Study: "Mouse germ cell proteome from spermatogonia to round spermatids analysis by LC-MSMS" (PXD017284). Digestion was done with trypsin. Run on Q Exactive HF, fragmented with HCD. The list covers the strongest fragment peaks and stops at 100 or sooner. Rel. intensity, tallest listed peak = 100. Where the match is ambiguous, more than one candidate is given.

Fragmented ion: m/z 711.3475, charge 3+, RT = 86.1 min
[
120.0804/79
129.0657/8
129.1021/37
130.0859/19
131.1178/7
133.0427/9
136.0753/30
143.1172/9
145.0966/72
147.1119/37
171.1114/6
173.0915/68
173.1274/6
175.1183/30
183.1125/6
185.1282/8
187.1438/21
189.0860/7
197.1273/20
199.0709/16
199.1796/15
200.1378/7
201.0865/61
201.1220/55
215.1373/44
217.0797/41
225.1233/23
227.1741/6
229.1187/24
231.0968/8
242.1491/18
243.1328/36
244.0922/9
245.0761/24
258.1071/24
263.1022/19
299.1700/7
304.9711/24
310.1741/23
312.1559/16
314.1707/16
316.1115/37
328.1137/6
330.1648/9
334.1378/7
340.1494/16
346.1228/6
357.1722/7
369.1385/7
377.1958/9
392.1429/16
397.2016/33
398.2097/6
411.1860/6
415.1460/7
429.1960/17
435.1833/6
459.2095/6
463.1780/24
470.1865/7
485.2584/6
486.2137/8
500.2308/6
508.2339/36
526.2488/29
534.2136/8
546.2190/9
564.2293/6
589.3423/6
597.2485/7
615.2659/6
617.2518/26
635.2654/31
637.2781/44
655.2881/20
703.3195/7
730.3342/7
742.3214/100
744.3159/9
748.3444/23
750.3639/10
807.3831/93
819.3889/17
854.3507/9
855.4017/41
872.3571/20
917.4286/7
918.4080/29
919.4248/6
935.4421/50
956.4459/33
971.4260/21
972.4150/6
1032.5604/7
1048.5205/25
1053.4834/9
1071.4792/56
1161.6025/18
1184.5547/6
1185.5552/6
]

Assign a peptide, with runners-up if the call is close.
ELDQEQEVLLQGLEMMAR (prob. 0.99)

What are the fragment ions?
175.1183: y1 | 215.1373: a2 | 225.1233: b2-H2O | 243.1328: b2 | 299.1700: int LQG | 330.1648: a3 | 340.1494: b3-H2O | 357.1722: int LDQ | 377.1958: y3 | 486.2137: b4 | 508.2339: y4 | 597.2485: b5-H2O | 615.2659: b5 | 637.2781: y5 | 750.3639: y6 | 807.3831: y7 | 854.3507: b7-H2O | 872.3571: b7 | 917.4286: y8-H2O | 918.4080: y8-NH3 | 935.4421: y8 | 971.4260: b8 | 1048.5205: y9 | 1161.6025: y10
Probable co-eluting peptide: TAFDEAIAELDTLSEESYK (3+), giving 147.1119: y1 | 173.0915: b2 | 310.1741: y2 | 435.1833: b4 | 526.2488: y4 | 564.2293: b5 | 635.2654: b6 | 655.2881: y5 | 742.3214: y6 | 748.3444: b7 | 819.3889: b8 | 855.4017: y7 | 1071.4792: y9